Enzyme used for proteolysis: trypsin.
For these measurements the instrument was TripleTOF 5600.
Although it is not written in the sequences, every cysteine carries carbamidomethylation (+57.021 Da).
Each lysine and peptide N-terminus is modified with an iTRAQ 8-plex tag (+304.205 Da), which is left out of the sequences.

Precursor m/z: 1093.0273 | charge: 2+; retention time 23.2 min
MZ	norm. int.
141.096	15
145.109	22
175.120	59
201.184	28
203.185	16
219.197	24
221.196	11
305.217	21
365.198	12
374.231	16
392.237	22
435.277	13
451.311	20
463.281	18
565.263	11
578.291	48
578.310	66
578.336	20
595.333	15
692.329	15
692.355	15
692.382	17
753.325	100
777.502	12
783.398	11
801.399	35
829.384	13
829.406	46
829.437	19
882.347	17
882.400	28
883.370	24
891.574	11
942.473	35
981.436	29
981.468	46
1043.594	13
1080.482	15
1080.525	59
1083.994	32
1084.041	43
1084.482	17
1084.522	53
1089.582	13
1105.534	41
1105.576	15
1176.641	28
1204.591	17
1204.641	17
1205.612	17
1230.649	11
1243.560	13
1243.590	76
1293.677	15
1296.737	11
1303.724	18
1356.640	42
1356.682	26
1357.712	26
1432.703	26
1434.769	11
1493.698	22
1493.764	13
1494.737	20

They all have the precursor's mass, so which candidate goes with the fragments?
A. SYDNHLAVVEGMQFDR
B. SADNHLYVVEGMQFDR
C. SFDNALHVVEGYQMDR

Answer: B, SADNHLYVVEGMQFDR. Counting the matched b and y ions gives 11 for A, 19 for B and 3 for C.

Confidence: 0.99
Fragment matches: y1 (175.120); y4 (565.263); y6 (753.325); y7 (882.400); y8 (981.436); y9 (1080.525); y10 (1243.590); y11 (1356.682); y12 (1493.698); b1 (392.237); b2 (463.281); b3 (578.310); b4 (692.355); b5 (829.406); b6 (942.473); b7 (1105.576); b8 (1204.641); b9 (1303.724); b10 (1432.703); a2 (435.277); a8 (1176.641); prec-H2O++ (1084.041); prec-NH3++ (1084.522); int. NHL (365.198); whole tag (305.217)